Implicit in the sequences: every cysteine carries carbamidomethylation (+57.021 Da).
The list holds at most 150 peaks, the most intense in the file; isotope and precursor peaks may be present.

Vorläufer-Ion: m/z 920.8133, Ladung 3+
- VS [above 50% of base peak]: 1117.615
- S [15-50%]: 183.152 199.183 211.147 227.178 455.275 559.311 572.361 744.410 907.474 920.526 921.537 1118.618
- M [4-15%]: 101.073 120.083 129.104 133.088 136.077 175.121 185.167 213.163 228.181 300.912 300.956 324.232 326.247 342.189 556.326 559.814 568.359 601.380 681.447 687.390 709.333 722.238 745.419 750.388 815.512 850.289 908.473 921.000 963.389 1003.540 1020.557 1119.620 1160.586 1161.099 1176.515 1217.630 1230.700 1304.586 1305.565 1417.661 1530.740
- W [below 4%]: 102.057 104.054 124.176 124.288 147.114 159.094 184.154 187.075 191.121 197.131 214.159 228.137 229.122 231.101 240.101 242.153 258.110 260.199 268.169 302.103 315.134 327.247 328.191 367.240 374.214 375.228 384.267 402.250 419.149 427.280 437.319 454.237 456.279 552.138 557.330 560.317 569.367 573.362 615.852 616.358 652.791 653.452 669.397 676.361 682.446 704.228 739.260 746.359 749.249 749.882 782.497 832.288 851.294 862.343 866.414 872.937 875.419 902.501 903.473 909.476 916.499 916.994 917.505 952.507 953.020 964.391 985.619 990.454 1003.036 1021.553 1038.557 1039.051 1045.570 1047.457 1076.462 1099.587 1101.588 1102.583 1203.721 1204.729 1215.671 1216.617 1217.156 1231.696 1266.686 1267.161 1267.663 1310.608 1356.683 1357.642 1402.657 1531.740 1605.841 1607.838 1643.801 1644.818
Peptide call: LIPLMITN(+0.98)GM(+15.99)DGEQLPIYGDGLNIR (0.95)
Modifications: deamidation on N8 and oxidation on M10 | Calculated monoisotopic mass: 2759.3874 Da | Mass error: +11.1 ppm | Bond coverage: 17 of 24 | Protein's organism: Carnobacterium divergens | Stretches of unproven order: N8-M10, G12-Q14, G21-L22, N23-I24
Interpreted peaks: 101.073 [Imm-Q], 102.057 [Imm-E], 104.054 [Imm-M], 136.077 [Imm-Y], 175.121 [y1], 183.152 [IP-28 internal], 184.154 [IP-28 internal+i], 187.075 [GE internal], 199.183 [a2], 211.147 [IP internal], 214.159 [QL-28 internal], 227.178 [b2], 228.137 [LN internal], 228.181 [b2+i], 240.101 [EQ-18 internal], 242.153 [QL internal], 258.110 [EQ internal], 302.103 [DGE internal], 315.134 [GEQ internal], 324.232 [b3], 342.189 [PLM internal], 374.214 [PIY internal], 402.250 [y3], 437.319 [b4], 454.237 [y8(2+)], 455.275 [IPLM internal], 456.279 [IPLM internal+i], 556.326 [PLMIT internal], 557.330 [PLMIT internal+i], 559.311 [y10(2+)], 559.814 [y10(2+)+i], 560.317 [y10(2+)+2i], 568.359 [b5], 569.367 [b5+i], 572.361 [y5], 573.362 [y5+i], 615.852 [y11(2+)], 616.358 [y11(2+)+i], 653.452 [a6], 681.447 [b6], 682.446 [b6+i], 687.390 [y6], 744.410 [y7], 745.419 [y7+i], 782.497 [b7], 907.474 [y8], 908.473 [y8+i], 909.476 [y8+2i], 1003.540 [y9-17], 1020.557 [y9], 1021.553 [y9+i], 1101.588 [b10], 1102.583 [b10+i], 1117.615 [y10], 1118.618 [y10+i], 1119.620 [y10+2i], 1216.617 [b11], 1230.700 [y11], 1231.696 [y11+i], 1530.740 [b14], 1531.740 [b14+i], 1643.801 [b15]

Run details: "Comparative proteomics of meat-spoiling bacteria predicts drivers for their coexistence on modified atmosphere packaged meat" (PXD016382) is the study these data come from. Sample conditions: material: bacterial cells; medium: meat simulation medium; time: exponential growth phase. Proteins were cut into peptides with trypsin. Run on Q Exactive HF-X, fragmented with HCD.